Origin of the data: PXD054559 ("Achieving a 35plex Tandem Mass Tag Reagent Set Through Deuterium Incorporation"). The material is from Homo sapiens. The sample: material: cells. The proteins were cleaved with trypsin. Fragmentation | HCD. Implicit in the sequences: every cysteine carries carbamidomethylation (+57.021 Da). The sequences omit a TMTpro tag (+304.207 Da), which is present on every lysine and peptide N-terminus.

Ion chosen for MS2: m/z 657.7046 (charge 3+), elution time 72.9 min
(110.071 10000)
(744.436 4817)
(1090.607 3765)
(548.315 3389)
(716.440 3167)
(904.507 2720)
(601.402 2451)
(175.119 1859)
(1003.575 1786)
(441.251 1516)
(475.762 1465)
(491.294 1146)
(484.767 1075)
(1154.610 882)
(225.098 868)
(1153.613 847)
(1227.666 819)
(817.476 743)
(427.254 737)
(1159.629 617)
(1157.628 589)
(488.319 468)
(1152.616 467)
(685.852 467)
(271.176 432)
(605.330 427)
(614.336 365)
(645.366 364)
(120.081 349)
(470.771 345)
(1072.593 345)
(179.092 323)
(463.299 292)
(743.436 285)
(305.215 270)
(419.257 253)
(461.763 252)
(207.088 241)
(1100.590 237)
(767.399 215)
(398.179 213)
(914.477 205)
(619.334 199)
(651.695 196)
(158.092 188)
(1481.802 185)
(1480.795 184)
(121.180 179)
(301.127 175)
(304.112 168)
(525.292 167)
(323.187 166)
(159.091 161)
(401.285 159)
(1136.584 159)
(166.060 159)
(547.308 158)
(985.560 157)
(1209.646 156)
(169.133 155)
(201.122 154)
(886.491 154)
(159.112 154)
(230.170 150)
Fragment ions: 110.071: immonium H | 158.092: y1-NH3 | 159.091: immonium W | 175.119: y1 | 201.122: internal-IS | 207.088: internal-HS-H2O | 225.098: internal-HS | 271.176: y2-NH3 | 304.112: internal-STD | 305.215: tag ion | 401.285: y3 | 441.251: b5++ | 463.299: a1 | 475.762: b6-H2O++ | 484.767: b6++ | 488.319: y4 | 491.294: b1 | 525.292: b7-H2O++ | 548.315: b2 | 601.402: y5 | 605.330: y11-H2O++ | 614.336: y11++ | 619.334: b9-H2O++ | 645.366: b3 | 651.695: precursor-H2O+++ | 685.852: b10++ | 716.440: a4 | 744.436: b4 | 817.476: y7 | 886.491: y8-H2O | 904.507: y8 | 985.560: y9-H2O | 1003.575: y9 | 1072.593: y10-H2O | 1090.607: y10 | 1209.646: y11-H2O | 1227.666: y11 | 1480.795: y14 | 1481.802: y14 13C
Sequence: WGPVHSVSTDISLLR
Confidence in the match: near certain, 99%
Mods: only the fixed ones; Formula: C83[13C]7H144N22[15N]2O25; Theoretical neutral mass: 1970.0910 Da; Error: +0.5 ppm; Intensity explained: 85%; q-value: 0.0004; Source protein: Selenocysteine insertion sequence-binding protein 2 (SECISBP2, Q96T21); Organism: Homo sapiens; Order taken from the database: T9-D10